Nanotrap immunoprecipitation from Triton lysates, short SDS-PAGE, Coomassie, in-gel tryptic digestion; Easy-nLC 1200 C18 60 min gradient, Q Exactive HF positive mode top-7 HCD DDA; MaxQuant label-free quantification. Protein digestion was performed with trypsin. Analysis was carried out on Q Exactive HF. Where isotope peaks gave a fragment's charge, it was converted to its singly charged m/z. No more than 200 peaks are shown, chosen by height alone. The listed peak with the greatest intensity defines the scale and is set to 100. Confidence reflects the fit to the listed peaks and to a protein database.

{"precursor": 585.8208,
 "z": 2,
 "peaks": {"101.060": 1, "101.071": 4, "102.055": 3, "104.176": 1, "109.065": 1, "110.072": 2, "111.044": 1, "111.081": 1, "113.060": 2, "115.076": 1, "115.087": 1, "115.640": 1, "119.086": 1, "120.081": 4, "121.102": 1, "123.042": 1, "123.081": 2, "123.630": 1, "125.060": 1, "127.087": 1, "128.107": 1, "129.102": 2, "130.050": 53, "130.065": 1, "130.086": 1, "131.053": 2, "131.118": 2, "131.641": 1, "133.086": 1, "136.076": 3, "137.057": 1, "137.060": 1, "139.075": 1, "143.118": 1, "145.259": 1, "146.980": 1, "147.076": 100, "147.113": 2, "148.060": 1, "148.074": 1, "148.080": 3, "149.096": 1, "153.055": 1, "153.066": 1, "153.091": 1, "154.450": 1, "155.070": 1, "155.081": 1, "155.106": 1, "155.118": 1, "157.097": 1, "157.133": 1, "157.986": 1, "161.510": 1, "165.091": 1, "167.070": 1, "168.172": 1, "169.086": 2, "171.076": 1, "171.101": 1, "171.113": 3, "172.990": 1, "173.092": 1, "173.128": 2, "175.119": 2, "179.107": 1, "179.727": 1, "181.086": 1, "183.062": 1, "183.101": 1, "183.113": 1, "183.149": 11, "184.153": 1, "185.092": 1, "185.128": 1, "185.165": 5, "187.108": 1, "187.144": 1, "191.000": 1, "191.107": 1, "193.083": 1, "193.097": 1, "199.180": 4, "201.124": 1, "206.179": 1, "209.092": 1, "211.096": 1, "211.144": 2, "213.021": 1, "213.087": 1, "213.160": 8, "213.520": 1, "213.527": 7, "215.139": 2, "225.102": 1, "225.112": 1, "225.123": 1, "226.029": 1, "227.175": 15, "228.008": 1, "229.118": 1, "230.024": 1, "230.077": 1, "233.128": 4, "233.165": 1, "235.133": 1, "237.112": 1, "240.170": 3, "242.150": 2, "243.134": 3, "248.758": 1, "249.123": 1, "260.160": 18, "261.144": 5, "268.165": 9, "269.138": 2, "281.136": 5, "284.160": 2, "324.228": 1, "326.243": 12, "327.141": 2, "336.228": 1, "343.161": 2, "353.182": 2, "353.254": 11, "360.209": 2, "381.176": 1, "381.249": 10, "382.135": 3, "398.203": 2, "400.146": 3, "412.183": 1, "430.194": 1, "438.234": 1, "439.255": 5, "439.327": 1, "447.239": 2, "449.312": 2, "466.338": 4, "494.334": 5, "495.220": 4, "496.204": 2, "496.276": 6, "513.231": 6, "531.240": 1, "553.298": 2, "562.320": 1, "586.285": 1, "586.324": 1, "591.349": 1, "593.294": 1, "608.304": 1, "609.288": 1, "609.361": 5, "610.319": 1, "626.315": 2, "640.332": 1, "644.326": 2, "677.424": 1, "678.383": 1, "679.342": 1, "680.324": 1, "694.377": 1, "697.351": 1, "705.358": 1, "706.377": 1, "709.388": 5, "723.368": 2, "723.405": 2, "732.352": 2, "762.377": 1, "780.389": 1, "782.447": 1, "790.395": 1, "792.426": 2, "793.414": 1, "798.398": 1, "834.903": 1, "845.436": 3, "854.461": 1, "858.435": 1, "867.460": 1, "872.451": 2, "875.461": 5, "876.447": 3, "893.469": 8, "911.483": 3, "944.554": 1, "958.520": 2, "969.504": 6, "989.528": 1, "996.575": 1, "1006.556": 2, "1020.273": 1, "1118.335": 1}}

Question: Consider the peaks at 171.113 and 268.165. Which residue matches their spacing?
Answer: A residue mass of 97.053, that of proline (P), matches the observed gap of 97.052.

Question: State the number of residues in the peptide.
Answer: Length: 11 residues.

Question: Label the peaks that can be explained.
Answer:
- 147.076: y1 +Q
- 260.160: y2 +L
- 790.395: y7
- 171.113: b2 +IG
- 268.165: b3 +P
- 381.249: b4 +I
- 494.334: b5 +L
- 609.361: b6 +D
- 723.405: b7 +N
- 911.483: b9 +ST
- 130.050: y1-NH3
- 242.150: y2-H2O
- 243.134: y2-NH3
- 591.349: b6-H2O
- 706.377: b7-NH3
- 792.426: b8-H2O
- 793.414: b8-NH3
- 893.469: b9-H2O
- 1006.556: b10-H2O
- 143.118: a2
- 240.170: a3
- 353.254: a4
- 466.338: a5
- 127.087: GP-CO internal
- 155.081: GP internal
- 183.149: PI-CO internal
- 187.144: TL-CO internal
- 199.180: IL-CO internal
- 201.124: LD-CO internal
- 211.144: PI internal
- 215.139: TL internal
- 227.175: IL internal
- 229.118: LD internal
- 230.077: DN internal
- 324.228: PIL internal
- 343.161: LDN internal
- 430.194: LDNS internal
- 439.255: PILD internal
- 553.298: PILDN internal
- 640.332: PILDNS internal
- 101.071: imm. Q
- 131.053: y1-NH3 isotope
- 184.153: PI-CO internal isotope

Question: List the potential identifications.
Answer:
* IGPILDNSTLQ (high, 99%)